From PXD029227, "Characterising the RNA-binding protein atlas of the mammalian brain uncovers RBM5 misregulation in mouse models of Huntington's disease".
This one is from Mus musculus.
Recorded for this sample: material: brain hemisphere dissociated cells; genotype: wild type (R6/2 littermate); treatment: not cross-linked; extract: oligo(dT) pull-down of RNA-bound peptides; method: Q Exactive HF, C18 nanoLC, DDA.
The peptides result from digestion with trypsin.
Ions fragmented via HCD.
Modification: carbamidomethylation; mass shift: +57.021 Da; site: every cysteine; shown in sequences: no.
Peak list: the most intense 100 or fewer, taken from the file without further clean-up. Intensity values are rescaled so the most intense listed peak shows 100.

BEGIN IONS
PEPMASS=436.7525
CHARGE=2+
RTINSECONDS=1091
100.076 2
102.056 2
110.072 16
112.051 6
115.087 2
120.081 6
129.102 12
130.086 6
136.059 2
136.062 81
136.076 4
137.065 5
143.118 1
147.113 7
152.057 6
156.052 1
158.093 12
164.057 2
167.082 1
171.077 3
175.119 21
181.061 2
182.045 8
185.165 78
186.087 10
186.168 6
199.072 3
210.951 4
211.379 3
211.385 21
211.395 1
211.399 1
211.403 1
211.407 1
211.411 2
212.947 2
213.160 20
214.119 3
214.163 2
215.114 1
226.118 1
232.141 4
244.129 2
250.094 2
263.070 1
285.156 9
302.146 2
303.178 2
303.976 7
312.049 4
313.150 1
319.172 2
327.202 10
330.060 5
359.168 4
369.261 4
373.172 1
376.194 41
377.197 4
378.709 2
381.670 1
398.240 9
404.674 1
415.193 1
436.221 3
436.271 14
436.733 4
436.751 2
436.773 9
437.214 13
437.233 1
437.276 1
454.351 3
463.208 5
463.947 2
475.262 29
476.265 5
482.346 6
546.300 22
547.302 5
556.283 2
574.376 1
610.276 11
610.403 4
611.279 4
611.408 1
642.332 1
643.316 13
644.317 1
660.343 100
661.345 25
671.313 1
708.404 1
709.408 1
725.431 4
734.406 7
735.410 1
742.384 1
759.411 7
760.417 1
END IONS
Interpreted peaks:
175.119 y1
232.141 y2
319.172 y3
376.194 y4
475.262 y5
546.300 y6
660.343 y7
759.411 y8
213.160 b2
327.202 b3
398.240 b4
158.093 y1-NH3
215.114 y2-NH3
302.146 y3-NH3
359.168 y4-NH3
642.332 y7-H2O
643.316 y7-NH3
742.384 y8-NH3
185.165 a2
436.751 precursor++
186.087 int NA
214.119 int VN
226.118 int VGS-H2O
244.129 int VGS
285.156 int VNA
186.168 a2 isotope
214.163 b2 isotope
377.197 y4 isotope
476.265 y5 isotope
547.302 y6 isotope
644.317 y7-NH3 isotope
661.345 y7 isotope
760.417 y8 isotope
Putative peptide: LVNAVGSGR
P(correct): 99%
Bond coverage: 8 of 8; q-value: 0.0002; Protein's organism: Mus musculus; Measured neutral mass: 871.490 Da; Residues whose order the peaks leave open: none